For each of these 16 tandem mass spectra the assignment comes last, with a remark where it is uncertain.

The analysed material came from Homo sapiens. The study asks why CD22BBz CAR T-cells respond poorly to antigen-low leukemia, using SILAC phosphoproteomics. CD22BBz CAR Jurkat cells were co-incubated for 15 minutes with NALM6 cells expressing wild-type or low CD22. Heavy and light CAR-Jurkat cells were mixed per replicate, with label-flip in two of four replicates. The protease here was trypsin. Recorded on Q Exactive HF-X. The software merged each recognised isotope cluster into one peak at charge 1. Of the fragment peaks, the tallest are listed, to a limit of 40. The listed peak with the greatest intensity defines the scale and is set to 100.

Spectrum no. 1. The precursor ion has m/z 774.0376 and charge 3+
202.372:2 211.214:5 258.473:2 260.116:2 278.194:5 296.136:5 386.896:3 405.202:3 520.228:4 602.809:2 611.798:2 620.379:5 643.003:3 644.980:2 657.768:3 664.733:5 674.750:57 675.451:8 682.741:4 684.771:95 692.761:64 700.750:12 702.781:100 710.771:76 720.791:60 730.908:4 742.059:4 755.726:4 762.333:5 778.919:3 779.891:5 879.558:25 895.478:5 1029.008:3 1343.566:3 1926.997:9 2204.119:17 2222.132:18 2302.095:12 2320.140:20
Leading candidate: GTHHSQNPSPGSSS[Phospho]PR[Label:13C(6)]PSVVGR[Label:13C(6)]
Est. probability: 65%
Other contenders: GTHHSQNPS[Phospho]PGSSSPR[Label:13C(6)]PSVVGR[Label:13C(6)] (10%); GTHHSQNPSPGS[Phospho]SSPR[Label:13C(6)]PSVVGR[Label:13C(6)] (10%); GTHHSQNPSPGSS[Phospho]SPR[Label:13C(6)]PSVVGR[Label:13C(6)] (5%)
Taxon: Homo sapiens
Matched peaks (top candidate):
879.558: y8
1926.997: y19-H3PO4
296.136: b3
779.891: y15++
895.478: y18-H3PO4++
762.333: b7
620.379: y6
520.228: b5
730.908: y15-H3PO4++
1343.566: b14-H3PO4

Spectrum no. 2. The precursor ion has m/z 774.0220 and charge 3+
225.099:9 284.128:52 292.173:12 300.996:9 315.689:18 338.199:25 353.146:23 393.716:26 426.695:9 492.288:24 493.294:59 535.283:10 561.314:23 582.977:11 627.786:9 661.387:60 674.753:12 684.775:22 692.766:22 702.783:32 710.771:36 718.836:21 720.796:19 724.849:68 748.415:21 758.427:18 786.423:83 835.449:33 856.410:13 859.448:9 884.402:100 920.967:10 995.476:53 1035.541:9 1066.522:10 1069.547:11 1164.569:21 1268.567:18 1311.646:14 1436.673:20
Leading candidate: R[Label:13C(6)]ESIS[Phospho]PQPADSAC[Carbamidomethyl]SSPAPSTGK[Label:2H(4)]
Est. probability: 98%
Theoretical neutral mass: 2319.0447 Da
Taxon: Homo sapiens
Residues the ladder does not order: R1-E2, S3-I4, S5-Q7, P8-A9, D10-S11, P16-A17, P18-K22
Matched peaks:
884.402: b7
786.423: b7-H3PO4
661.387: y7
493.294: y5
995.476: y10
284.128: internal PAD
835.449: y9
393.716: b7-H3PO4++
492.288: b4
561.314: b5-H3PO4
718.836: y15++
748.415: y8
1436.673: y15
1268.567: y13
856.410: a7
292.173: b2
1069.547: b10-H3PO4
1066.522: y11
627.786: b11++

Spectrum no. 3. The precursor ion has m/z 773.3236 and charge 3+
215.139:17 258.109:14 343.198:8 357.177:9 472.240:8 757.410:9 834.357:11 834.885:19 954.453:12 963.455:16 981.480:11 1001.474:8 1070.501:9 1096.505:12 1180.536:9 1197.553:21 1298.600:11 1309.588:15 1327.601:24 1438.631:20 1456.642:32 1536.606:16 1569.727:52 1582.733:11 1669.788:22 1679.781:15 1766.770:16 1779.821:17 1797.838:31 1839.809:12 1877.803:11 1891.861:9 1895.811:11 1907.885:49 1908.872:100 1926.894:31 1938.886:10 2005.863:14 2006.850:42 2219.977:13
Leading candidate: T[Phospho]IQEVLEEQS[Phospho]EDEDR[Label:13C(6)]EAK[Label:2H(4)]
Est. probability: 90%
Theoretical neutral mass: 2316.9645 Da
Taxon: Homo sapiens
Residues the ladder does not order: T1-Q3, L6-S10, E11-D12, E13-K18
Matched peaks:
1569.727: y13-H3PO4
2006.850: y16-NH3
1456.642: y12-H3PO4
1797.838: y15-H3PO4
1327.601: y11-H3PO4
963.455: y16-H3PO4++
1536.606: y12-H2O
1766.770: y14
258.109: internal QE
2005.863: y16-H2O
834.357: y13++
1877.803: y15-H2O
1895.811: y15
357.177: internal QEV
1070.501: y9-H3PO4
757.410: y6
1001.474: y8

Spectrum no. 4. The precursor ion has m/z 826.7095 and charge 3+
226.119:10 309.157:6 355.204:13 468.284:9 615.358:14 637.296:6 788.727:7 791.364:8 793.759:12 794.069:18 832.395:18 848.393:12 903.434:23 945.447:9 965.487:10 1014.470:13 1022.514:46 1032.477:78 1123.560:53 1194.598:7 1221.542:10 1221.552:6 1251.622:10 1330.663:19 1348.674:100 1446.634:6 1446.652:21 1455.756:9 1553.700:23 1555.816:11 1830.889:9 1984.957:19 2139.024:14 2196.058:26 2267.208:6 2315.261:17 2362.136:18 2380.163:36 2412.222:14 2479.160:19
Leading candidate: SPGPGPGPGAGAEPGATGGS[Phospho]SHFISSR[Label:13C(6)]
Est. probability: 55%
Other contenders: SPGPGPGPGAGAEPGATGGSS[Phospho]HFISSR[Label:13C(6)] (45%)
Taxon: Homo sapiens
Matched peaks (top candidate):
1348.674: y14-H3PO4
1032.477: b13
1123.560: y11-H3PO4
1022.514: y10-H3PO4
2196.058: y25-H3PO4
903.434: b12
1446.652: y14
1984.957: y22-H3PO4
832.395: b11
615.358: y5
2139.024: y24-H3PO4
355.204: y3
1014.470: b13-H2O
1221.542: y11
1251.622: y13-H3PO4
226.119: internal PGA
965.487: y9-H3PO4
1830.889: y20-H3PO4
468.284: y4
1194.598: y12-H3PO4
309.157: internal PGPG

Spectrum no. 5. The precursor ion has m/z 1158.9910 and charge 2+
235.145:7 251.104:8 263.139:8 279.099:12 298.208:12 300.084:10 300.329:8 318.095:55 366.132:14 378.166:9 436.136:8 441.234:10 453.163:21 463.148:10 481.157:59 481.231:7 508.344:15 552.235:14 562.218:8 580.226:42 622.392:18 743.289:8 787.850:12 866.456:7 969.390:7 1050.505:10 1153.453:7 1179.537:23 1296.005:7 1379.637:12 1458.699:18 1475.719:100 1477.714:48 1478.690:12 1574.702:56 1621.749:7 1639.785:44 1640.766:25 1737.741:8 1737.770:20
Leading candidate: DSDYVYPSLES[Phospho]DEDNPIFK[Label:2H(4)]
Est. probability: 98%
Theoretical neutral mass: 2315.9661 Da
Taxon: Homo sapiens
Residues the ladder does not order: D1-D3, P7-D12, E13-D14, P16-I17, F18-K19
Matched peaks:
481.157: b4
1574.702: y13
318.095: b3
1639.785: y14-H3PO4
580.226: b5
1179.537: y10-H3PO4
453.163: a4
1737.770: y14
622.392: y5
508.344: y4
366.132: internal SDY
552.235: a5
787.850: y13++
298.208: y2
279.099: internal DY
1050.505: y9-H3PO4
300.084: b3-H2O
463.148: b4-H2O
378.166: internal DYV
251.104: internal DY-CO
562.218: b5-H2O
743.289: b6
263.139: internal YV
235.145: internal YV-CO
866.456: y7

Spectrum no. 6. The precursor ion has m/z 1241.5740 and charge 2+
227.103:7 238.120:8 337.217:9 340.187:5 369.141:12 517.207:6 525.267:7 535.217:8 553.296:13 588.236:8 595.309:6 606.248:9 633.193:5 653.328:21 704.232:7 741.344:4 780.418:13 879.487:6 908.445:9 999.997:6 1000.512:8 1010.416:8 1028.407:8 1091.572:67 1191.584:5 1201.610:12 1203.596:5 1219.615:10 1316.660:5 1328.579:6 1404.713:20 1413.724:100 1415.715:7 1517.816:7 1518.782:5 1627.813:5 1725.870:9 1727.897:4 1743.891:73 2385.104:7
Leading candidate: QSST[Phospho]PSAPELGQQPDVNISEWK[Label:2H(4)]
Est. probability: 60%
Other contenders: QSS[Phospho]TPSAPELGQQPDVNISEWK[Label:2H(4)] (15%); QS[Phospho]STPSAPELGQQPDVNISEWK[Label:2H(4)] (5%); QSSTPS[Phospho]APELGQQPDVNISEWK[Label:2H(4)] (5%)
Taxon: Homo sapiens
Matched peaks (top candidate):
1743.891: y15
1091.572: y9
653.328: internal PELGQQ
1404.713: y12
780.418: y6
553.296: y4
1201.610: y10-H2O
1219.615: y10
1725.870: y15-H2O
337.217: y2
1517.816: y13
227.103: internal PE
525.267: internal PELGQ
999.997: y18++
595.309: internal PSAPEL
879.487: y7
340.187: internal PEL

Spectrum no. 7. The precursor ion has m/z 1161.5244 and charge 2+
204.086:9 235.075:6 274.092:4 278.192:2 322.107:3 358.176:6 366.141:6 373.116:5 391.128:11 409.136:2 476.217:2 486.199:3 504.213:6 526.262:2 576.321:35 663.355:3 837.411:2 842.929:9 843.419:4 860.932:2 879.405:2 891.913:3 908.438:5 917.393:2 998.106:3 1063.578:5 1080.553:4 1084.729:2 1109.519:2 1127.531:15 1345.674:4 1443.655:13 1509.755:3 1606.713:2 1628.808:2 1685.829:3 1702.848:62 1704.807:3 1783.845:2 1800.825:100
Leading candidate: SM[Oxidation]SSIPPYPASS[Phospho]LASSSPPGSGR[Label:13C(6)]
Est. probability: 50%
Other contenders: SM[Oxidation]SSIPPYPAS[Phospho]SLASSSPPGSGR[Label:13C(6)] (30%); another sequence or form (20%)
Taxon: Homo sapiens
Matched peaks (top candidate):
1800.825: y18
1702.848: y18-H3PO4
576.321: y6
1443.655: y15
391.128: b4-H2O
235.075: b2
358.176: internal PPY
504.213: b5-H2O
908.438: y10
1345.674: y15-H3PO4
891.913: y18-H2O++
663.355: y7
322.107: b3
879.405: b8
1606.713: y16
526.262: internal PPYPA
837.411: y9
409.136: b4

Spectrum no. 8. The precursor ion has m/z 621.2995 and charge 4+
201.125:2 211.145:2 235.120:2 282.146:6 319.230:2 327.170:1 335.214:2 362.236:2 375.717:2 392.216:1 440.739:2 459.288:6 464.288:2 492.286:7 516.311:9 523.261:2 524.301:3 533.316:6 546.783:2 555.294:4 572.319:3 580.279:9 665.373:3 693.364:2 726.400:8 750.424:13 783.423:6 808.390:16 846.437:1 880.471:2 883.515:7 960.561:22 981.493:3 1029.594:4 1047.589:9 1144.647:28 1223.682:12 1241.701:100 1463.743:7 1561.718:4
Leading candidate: R[Label:13C(6)]DTSGGIDLGEEQHPLGT[Phospho]PTPGR[Label:13C(6)]
Est. probability: 90%
Theoretical neutral mass: 2481.1688 Da
Taxon: Homo sapiens
Residues the ladder does not order: R1-G5, G10-H14, P15-T18, P19-T20, P21-R23
Matched peaks:
808.390: b8
580.279: b6
1463.743: y14-H3PO4
883.515: y9-H3PO4
533.316: y5
1561.718: y14
981.493: y9
665.373: a7
335.214: y3
693.364: b7
523.261: b5
846.437: y16-H3PO4++

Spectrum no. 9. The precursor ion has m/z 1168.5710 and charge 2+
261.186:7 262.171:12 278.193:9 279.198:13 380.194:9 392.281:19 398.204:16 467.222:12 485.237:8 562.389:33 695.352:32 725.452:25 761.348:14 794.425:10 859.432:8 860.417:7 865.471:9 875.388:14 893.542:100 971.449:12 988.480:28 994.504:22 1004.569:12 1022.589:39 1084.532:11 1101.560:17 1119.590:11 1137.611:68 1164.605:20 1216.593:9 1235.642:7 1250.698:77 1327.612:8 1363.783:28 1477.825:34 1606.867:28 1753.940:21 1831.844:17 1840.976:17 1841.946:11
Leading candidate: S[Phospho]LSQSFENLLDEPAYGLIQK[Label:2H(4)]
Est. probability: 55%
Other contenders: SLS[Phospho]QSFENLLDEPAYGLIQK[Label:2H(4)] (40%)
Matched peaks (top candidate):
893.542: y8
1250.698: y11
1137.611: y10
1022.589: y9
1477.825: y13
562.389: y5
988.480: b9-H3PO4
1606.867: y14
1363.783: y12
725.452: y6
1753.940: y15
392.281: y3
1101.560: b10-H3PO4
1840.976: y16
398.204: b4-H3PO4
875.388: b8-H3PO4
761.348: b7-H3PO4
279.198: y2
1004.569: y9-H2O
262.171: y2-NH3
1119.590: parent-H3PO4++
1216.593: b11-H3PO4
485.237: b5-H3PO4
261.186: y2-H2O

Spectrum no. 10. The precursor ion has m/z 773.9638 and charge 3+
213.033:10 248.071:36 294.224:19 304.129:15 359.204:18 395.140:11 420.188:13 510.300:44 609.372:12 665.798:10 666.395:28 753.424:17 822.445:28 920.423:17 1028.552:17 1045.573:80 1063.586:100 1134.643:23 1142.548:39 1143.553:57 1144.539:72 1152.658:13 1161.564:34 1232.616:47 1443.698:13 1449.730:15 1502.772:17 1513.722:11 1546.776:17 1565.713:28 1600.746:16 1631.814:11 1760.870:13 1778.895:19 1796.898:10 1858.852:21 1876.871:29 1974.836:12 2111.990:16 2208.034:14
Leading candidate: SC[Carbamidomethyl]FESS[Phospho]PDPELKS[Phospho]RT[Phospho]PSR
Est. probability: 30%
Other contenders: SC[Carbamidomethyl]FES[Phospho]SPDPELKS[Phospho]RT[Phospho]PSR (20%); another sequence or form (50%)
Matched peaks (top candidate):
1232.616: y10-H3PO4
248.071: b2
359.204: y3
1974.836: y16-H3PO4
395.140: b3
665.798: y10++

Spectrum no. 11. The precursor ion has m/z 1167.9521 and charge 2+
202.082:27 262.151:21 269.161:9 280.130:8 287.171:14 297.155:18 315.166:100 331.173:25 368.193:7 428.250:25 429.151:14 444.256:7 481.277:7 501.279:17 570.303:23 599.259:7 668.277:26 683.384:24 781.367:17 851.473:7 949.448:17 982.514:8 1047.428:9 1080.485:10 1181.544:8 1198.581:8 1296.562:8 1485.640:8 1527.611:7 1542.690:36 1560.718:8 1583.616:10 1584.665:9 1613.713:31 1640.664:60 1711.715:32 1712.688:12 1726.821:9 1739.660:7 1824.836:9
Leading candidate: NSLLAGGDDDTMS[Phospho]VIS[Phospho]GIS[Phospho]SR
Est. probability: 80%
Other contenders: NSLLAGGDDDT[Phospho]MSVIS[Phospho]GIS[Phospho]SR (10%); NSLLAGGDDDTMS[Phospho]VIS[Phospho]GISS[Phospho]R (5%)
Taxon: Homo sapiens
Matched peaks (top candidate):
315.166: b3
202.082: b2
668.277: y6-H3PO4
331.173: y3-H3PO4
428.250: b4
262.151: y2
297.155: b3-H2O
501.279: y5-H3PO4
781.367: y7-H3PO4
429.151: y3
287.171: a3
1047.428: y9-H3PO4
444.256: y4-H3PO4
599.259: y5
481.277: b5-H2O

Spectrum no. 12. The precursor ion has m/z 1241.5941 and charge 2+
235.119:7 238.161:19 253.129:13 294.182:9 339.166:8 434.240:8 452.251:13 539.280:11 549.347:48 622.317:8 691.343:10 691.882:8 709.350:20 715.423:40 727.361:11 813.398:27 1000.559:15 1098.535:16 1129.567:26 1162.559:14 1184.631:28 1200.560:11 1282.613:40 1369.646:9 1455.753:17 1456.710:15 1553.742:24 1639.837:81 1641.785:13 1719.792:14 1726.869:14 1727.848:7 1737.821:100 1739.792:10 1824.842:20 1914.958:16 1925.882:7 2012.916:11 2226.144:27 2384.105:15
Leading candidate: SSDK[Label:2H(4)]FC[Carbamidomethyl]SPISSELAQNHEFYK[Label:2H(4)]
Est. probability: 40%
Other contenders: another sequence or form (60%)
Matched peaks:
1737.821: b16-H2O
1282.613: y10
709.350: y5-H2O
1456.710: y12
1641.785: b15
1200.560: b11
727.361: y5
1369.646: y11

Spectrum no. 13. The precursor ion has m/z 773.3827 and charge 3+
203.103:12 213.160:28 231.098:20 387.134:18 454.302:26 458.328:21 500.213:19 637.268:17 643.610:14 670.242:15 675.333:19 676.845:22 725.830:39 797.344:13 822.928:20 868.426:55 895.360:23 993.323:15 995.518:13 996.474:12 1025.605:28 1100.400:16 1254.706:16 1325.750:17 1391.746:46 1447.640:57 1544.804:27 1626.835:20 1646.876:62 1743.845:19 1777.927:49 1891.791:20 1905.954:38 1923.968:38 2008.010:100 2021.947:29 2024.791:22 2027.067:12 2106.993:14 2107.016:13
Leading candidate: LVTEMGTYATQSALS[Phospho]SSR[Label:13C(6)]PTK[Label:2H(4)]
Est. probability: 35%
Other contenders: LVTEMGTYATQSALSS[Phospho]SR[Label:13C(6)]PTK[Label:2H(4)] (15%); LVTEMGTYATQSALSSSR[Label:13C(6)]PT[Phospho]K[Label:2H(4)] (15%); LVTEMGTYATQSALSSS[Phospho]R[Label:13C(6)]PTK[Label:2H(4)] (15%); another sequence or form (20%)
Taxon: Homo sapiens
Matched peaks (top candidate):
2008.010: y19-H3PO4
1646.876: y16-H3PO4
1777.927: y17-H3PO4
213.160: b2
1025.605: y10-H3PO4
676.845: y12++
1325.750: y13-H3PO4
1254.706: y12-H3PO4

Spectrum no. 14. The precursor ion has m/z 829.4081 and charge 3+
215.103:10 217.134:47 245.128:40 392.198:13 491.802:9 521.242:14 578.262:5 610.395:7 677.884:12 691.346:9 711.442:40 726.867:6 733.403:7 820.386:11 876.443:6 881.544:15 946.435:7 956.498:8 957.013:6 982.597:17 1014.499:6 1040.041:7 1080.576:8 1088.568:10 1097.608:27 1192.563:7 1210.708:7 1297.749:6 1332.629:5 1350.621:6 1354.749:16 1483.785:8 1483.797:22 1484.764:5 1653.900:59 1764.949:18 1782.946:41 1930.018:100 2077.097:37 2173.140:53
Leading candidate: DVPFFEGLEGSIDTGITVS[Phospho]R[Label:13C(6)]EK[Label:2H(4)]
Est. probability: 95%
Theoretical neutral mass: 2485.2023 Da
Taxon: Homo sapiens
Residues the ladder does not order: D1-V2, P3-F4, F5-E6, G7-E9, G10-D13, T14-K22
Matched peaks:
1930.018: y18-H3PO4
1653.900: y16-H3PO4
217.134: internal PF-CO
1782.946: y17-H3PO4
245.128: internal PF
711.442: y6-H3PO4
2077.097: y19-H3PO4
1097.608: y10-H3PO4
1483.797: y14-H3PO4
982.597: y9-H3PO4
1354.749: y13-H3PO4
881.544: y8-H3PO4
521.242: internal PFFE
392.198: internal PFF
677.884: y13-H3PO4++
215.103: b2
691.346: y5-NH3
491.802: y9-H3PO4++
1080.576: y9
610.395: y5-H3PO4
1210.708: y11-H3PO4
876.443: y16++
726.867: y13++
1297.749: y12-H3PO4
1014.499: y18++
578.262: internal PFFEG

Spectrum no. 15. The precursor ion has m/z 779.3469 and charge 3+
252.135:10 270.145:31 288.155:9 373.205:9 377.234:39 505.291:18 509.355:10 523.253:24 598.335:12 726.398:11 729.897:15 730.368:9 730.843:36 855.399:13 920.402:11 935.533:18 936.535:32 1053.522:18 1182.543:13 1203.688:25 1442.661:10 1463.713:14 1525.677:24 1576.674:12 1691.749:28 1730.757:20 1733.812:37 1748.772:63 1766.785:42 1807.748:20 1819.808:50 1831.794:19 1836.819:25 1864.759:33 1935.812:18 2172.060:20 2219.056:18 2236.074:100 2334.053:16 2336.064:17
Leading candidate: VSTLAGPSSDDENEEES[Phospho]K[Label:2H(4)]PEK[Label:2H(4)]
Est. probability: 70%
Other contenders: VSTLAGPSS[Phospho]DDENEEESK[Label:2H(4)]PEK[Label:2H(4)] (10%); VSTLAGPS[Phospho]SDDENEEESK[Label:2H(4)]PEK[Label:2H(4)] (5%)
Taxon: Homo sapiens
Matched peaks (top candidate):
1766.785: y16-H3PO4
377.234: y3
1864.759: y16
270.145: b3-H2O
1525.677: y13-H3PO4
1807.748: y15
1935.812: y17
509.355: y4
288.155: b3

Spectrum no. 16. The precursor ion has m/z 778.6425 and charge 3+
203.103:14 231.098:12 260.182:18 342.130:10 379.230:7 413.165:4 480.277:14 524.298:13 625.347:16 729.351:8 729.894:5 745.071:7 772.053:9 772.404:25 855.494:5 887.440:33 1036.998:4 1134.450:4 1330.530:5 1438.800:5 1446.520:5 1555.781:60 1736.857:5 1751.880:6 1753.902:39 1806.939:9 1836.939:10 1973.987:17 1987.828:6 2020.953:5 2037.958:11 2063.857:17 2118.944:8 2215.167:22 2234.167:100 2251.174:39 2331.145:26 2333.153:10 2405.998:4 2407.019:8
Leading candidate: TEGTAHS[Phospho]SNTS[Phospho]DVDFTGASSAK[Label:2H(4)]
Est. probability: 10%
Other contenders: TEGTAHSS[Phospho]NTS[Phospho]DVDFTGASSAK[Label:2H(4)] (10%); TEGT[Phospho]AHSSNTS[Phospho]DVDFTGASSAK[Label:2H(4)] (5%); TEGTAHS[Phospho]S[Phospho]NTSDVDFTGASSAK[Label:2H(4)] (5%); another sequence or form (70%)
Matched peaks (top candidate):
887.440: y9
625.347: y7
203.103: a2
524.298: y6
231.098: b2